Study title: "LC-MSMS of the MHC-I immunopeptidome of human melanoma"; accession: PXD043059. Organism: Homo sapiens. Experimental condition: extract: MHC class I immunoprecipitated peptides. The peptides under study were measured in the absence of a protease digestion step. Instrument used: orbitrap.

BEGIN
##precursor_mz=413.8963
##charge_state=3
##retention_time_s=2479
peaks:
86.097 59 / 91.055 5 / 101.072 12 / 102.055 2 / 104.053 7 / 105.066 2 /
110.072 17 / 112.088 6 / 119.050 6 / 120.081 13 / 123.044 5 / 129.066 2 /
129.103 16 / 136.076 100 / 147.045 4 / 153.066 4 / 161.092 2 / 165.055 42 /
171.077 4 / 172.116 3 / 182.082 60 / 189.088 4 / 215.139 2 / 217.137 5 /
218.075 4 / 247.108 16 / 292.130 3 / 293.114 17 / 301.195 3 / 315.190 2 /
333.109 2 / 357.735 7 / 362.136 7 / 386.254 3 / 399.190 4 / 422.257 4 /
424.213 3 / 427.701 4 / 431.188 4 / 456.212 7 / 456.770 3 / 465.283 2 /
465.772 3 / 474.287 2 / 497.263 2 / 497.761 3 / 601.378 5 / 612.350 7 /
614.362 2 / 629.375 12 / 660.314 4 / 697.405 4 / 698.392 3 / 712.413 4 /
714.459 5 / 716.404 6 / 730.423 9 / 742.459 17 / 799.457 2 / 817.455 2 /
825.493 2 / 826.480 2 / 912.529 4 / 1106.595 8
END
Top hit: KSRSGLITSQY
Est. probability: 99%
Chemical formula: C53H90N16O18
Source protein: Microtubule-associated serine/threonine-protein kinase 2 (MAST2, Q6P0Q8)
Protein positions: 372-382
Species: Homo sapiens
Precursor neutral mass: 1238.667 Da
Matched peaks: imm Y (136.076), y1 (182.082), imm L/I (86.097), y2-NH3 (293.114), b7 (742.459), imm Q (101.072), b6 (629.375), b6-NH3 (612.350), imm R-NH3 (112.088), a7 (714.459), a6 (601.378), TS-H2O internal (171.077), b8 2+ (422.257), b9-H2O (912.529), TS internal (189.088), y2-H2O (292.130), b9-H2O 2+ (456.770), b9 2+ (465.772), IT internal (215.139), b8-H2O (825.493), b8-NH3 (826.480), b6 2+ (315.190), TS-CO internal (161.092)